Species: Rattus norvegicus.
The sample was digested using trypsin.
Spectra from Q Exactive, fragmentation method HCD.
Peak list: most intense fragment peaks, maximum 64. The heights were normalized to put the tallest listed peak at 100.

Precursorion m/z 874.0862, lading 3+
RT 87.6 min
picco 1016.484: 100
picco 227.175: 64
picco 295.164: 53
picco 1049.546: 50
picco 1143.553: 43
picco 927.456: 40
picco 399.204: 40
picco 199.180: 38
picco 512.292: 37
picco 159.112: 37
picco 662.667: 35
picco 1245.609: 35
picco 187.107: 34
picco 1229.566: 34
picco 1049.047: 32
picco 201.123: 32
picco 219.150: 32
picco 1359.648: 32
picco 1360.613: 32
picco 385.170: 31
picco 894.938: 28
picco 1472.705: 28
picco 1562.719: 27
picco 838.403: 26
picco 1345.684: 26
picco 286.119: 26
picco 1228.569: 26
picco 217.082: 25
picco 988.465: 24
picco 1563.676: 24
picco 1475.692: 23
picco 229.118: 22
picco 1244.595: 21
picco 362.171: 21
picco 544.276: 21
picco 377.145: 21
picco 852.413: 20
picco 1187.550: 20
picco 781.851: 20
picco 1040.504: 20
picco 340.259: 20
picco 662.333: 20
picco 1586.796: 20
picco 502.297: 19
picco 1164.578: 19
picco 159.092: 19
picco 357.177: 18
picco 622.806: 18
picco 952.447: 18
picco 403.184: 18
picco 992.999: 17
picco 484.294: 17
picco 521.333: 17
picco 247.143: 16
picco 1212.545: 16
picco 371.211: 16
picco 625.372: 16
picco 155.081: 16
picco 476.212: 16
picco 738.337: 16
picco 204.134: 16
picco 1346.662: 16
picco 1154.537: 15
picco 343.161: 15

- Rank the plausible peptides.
  1. VFN[Deamidated]NIGADLLSGGESENREDGLQGK - 90%
2. VFNN[Deamidated]IGADLLSGGESENREDGLQGK - 10%

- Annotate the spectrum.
  187.11 y2-NH3+, 204.13 y2+, 219.15 a2+, 247.14 b2+, 343.16 int(N[Deamidated]NI), 357.18 int(IGAD), 362.17 b3+, 377.15 int(FN[Deamidated]N), 476.21 b4+, 502.30 y5+, 738.34 y14++, 781.85 y15++, 838.40 y16++, 894.94 y17++, 927.46 b9-H2O+, 952.45 y18++, 1016.48 y20++, 1187.55 y23++, 1228.57 b24-H2O++, 1475.69 b15+, 1562.72 y15+

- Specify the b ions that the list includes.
  b2, b3, b4 and b15.